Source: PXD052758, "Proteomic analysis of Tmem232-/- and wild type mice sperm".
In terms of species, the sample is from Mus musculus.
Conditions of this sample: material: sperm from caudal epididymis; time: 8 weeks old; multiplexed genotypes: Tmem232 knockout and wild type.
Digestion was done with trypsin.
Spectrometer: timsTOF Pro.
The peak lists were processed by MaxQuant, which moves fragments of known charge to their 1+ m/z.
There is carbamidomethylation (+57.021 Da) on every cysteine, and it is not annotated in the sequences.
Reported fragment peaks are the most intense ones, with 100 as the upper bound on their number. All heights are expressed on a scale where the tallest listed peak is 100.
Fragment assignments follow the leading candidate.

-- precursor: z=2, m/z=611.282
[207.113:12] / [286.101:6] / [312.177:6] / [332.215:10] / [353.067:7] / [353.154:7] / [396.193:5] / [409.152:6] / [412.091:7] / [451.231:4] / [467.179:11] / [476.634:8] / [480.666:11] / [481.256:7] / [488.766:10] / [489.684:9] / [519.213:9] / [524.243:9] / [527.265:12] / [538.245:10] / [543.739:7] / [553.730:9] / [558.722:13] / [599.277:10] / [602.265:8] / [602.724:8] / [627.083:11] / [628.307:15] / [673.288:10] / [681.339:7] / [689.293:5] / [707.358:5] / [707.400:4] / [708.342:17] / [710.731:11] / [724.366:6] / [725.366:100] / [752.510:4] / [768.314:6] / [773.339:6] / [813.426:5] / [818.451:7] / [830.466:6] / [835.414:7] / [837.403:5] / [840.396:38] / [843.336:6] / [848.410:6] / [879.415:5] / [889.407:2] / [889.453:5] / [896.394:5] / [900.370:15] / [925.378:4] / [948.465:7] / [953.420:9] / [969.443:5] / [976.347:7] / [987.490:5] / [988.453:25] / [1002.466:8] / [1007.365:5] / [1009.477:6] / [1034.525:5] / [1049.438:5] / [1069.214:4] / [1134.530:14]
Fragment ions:
mz,ion
312.177,y2
527.265,y4
628.307,y5
725.366,y6
840.396,y7
1134.530,y9
707.358,y6-H2O
708.342,y6-NH3
969.443,y8-H2O
207.113,a2
353.154,SQH internal
Match: SFFDPTSQHR
Estimated probability: 99%
Bond coverage: 6 of 9
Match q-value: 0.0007
Protein's organism: Mus musculus
Residues the ladder does not order: S7-Q8, H9-R10